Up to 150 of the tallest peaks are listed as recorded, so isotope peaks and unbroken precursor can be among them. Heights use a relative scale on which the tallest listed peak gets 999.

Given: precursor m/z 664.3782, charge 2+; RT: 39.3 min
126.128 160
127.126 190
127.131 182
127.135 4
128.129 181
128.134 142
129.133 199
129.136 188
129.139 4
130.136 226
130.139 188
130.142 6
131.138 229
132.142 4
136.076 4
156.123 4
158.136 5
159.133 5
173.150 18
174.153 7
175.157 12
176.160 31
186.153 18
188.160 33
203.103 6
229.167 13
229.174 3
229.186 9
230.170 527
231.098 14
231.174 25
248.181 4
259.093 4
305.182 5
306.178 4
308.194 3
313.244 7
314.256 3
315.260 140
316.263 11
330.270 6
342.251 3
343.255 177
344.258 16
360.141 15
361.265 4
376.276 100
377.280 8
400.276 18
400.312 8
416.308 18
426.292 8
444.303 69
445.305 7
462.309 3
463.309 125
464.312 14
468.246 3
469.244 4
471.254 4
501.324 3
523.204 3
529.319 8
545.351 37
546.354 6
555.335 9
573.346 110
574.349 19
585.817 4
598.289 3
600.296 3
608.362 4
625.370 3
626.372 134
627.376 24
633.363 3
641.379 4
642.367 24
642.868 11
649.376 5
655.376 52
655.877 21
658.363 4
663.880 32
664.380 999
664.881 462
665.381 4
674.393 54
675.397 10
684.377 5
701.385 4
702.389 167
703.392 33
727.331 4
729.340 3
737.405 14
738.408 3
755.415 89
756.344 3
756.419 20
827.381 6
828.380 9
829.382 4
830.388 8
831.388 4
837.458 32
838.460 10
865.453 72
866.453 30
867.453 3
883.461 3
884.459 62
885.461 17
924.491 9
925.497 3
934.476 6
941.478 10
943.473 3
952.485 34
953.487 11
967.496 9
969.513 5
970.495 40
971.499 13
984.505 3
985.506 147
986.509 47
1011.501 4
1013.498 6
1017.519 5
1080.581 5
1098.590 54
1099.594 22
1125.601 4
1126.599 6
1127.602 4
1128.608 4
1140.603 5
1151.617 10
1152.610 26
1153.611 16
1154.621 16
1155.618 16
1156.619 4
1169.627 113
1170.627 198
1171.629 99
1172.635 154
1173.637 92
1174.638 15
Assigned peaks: p++ = 664.38; cleaved tag = 230.17; p++ isotope = 664.88; reporter = 131.14; reporter = 130.14; reporter = 129.13; reporter = 127.13; reporter = 130.14; reporter = 129.14; reporter = 127.13; reporter = 128.13; b1 = 343.26; b4 = 702.39; reporter = 126.13; y6 = 985.51; reporter = 128.13; a1 = 315.26; y3 = 626.37; y2 = 463.31; b3 = 573.35; y1 = 376.28; y4 = 755.42; b5 = 865.45; b2 = 444.30; y5 = 884.46; a4 = 674.39; p-H2O++ = 655.38; y6 isotope = 986.51; a3 = 545.35; b6 = 952.49; b4 isotope = 703.39; a5 = 837.46; b5 isotope = 866.45; cleaved tag isotope = 231.17; y3 isotope = 627.38; p-H2O++ isotope = 655.88; y4 isotope = 756.42; b3 isotope = 574.35; a2 = 416.31; y5 isotope = 885.46; b1 isotope = 344.26; int(TEE) = 360.14; y4-H2O = 737.41; int(TE) = 231.10; y2 isotope = 464.31; b6 isotope = 953.49; a1 isotope = 316.26; a5 isotope = 838.46; a4 isotope = 675.40; b3-H2O = 555.34; a6 = 924.49; y6-H2O = 967.50; y1 isotope = 377.28; b2-H2O = 426.29; b2 isotope = 445.31; reporter = 130.14; b6-H2O = 934.48; int(TE-CO) = 203.10; a3 isotope = 546.35; b4-H2O = 684.38; reporter isotope = 132.14; reporter = 129.14; y3-H2O = 608.36; p++ 2nd isotope = 665.38; int(EE) = 259.09; immonium Y = 136.08; reporter = 127.14; y4-H2O isotope = 738.41; b5 2nd isotope = 867.45; a6 isotope = 925.50; int(TEEY) = 523.20
Likeliest peptide: (+229.16)-LTEEYSK(+229.16)
Confidence in the match: 99%
Modifications: a TMT 6/10/11-plex tag on the N-terminus and a TMT 6/10/11-plex tag on K7; Chemical formula: C54[13C]8H100N10[15N]2O19; Backbone bonds with an ion: 6 of 6; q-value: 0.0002; Protein: Endoplasmic reticulum transmembrane protein (Dmel\CG13887, Q9W0M4); Observed mass: 1326.742 Da; Residues whose order the peaks leave open: none

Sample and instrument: The sample was obtained from Drosophila melanogaster. Sample details: run type: fraction series; strain: w1118; material: thorax (skeletal muscle), male; mixed conditions: age 1 week and 8 weeks; fraction: 14. For digestion, trypsin was used. Spectra were acquired by HCD fragmentation; the instrument was Orbitrap Fusion.